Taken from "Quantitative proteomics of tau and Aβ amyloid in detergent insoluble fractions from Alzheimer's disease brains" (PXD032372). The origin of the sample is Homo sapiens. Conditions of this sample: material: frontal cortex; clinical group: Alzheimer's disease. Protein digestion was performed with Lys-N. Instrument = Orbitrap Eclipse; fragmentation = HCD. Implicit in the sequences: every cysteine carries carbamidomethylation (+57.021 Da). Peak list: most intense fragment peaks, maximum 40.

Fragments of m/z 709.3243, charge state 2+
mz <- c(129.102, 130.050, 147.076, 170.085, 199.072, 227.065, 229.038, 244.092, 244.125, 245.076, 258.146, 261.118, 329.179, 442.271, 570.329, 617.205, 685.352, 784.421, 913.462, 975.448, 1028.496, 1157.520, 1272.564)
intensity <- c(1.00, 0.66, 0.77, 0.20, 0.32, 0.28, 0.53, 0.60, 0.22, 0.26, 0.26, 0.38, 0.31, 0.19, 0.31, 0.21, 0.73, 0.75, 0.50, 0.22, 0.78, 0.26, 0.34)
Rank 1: KEALQDVEDENQ, probability 99%
Elemental formula: C57H92N16O26; Monoisotopic mass: 1416.6369 Da; Intensity explained: 72%; Backbone bonds with an ion: 10 of 11; Organism: Homo sapiens; Precursor neutral mass: 1416.634 Da
Fragment matches:
  130.050 y1-NH3
  147.076 y1
  227.065 int ED-H2O
  244.092 y2-NH3
  245.076 int ED
  258.146 b2
  261.118 y2
  329.179 b3
  442.271 b4
  570.329 b5
  617.205 y5-NH3
  685.352 b6
  784.421 b7
  913.462 b8
  1028.496 b9
  1157.520 b10